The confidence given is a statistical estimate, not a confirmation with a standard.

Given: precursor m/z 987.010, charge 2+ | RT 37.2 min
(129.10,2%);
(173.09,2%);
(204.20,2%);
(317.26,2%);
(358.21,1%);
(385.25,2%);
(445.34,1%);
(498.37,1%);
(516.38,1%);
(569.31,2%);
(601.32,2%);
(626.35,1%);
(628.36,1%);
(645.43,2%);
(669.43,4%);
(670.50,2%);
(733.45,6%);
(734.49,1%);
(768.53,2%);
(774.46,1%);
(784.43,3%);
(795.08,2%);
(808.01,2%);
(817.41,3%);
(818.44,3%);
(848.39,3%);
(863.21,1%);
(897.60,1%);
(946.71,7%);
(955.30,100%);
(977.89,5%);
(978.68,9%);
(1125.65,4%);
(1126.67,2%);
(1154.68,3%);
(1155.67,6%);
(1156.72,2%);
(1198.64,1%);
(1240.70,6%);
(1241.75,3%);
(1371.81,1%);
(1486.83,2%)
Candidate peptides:
  ALAEIAKAELDDTPM[Oxidation]RGR - high, 90%
PTMs: oxidation on M15
Formula: C82H141N25O29S
Calculated monoisotopic mass: 1972.0048 Da
Cleavages seen: 6 of 17
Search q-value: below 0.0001
Species: Homo sapiens
Precursor neutral mass: 1972.005 Da
Residues the ladder does not order: A1-E4, K7-A8, E9-D11, T13-R18
Interpreted peaks:
b4 385.25
b5 498.37
b6 569.31
a7 669.43
y6 733.45
y6 isotope 734.49
b8 768.53
b15-H2O++ 784.43
y7 848.39
precursor-H2O++ 977.89
b11 1125.65
b11 isotope 1126.67
b12 1240.70
b12 isotope 1241.75

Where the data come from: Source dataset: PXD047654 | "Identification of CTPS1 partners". Source organism: Homo sapiens. The study asks which proteins associate with the CTP synthetase CTPS1. GFP-tagged CTPS1 or GFP alone was stably expressed in CTPS1-knockout HEK293T cells and pulled down with anti-GFP beads for interactor identification by LC-MS/MS, with four independent samples per bait. Experimental condition: strain: HEK293T; material: cells; extract: GFP-Trap immunoprecipitate, on-bead tryptic digest. Enzyme: trypsin. Instrument: Orbitrap Fusion (fragmentation by HCD). Fragment m/z values are accurate only to about 0.5.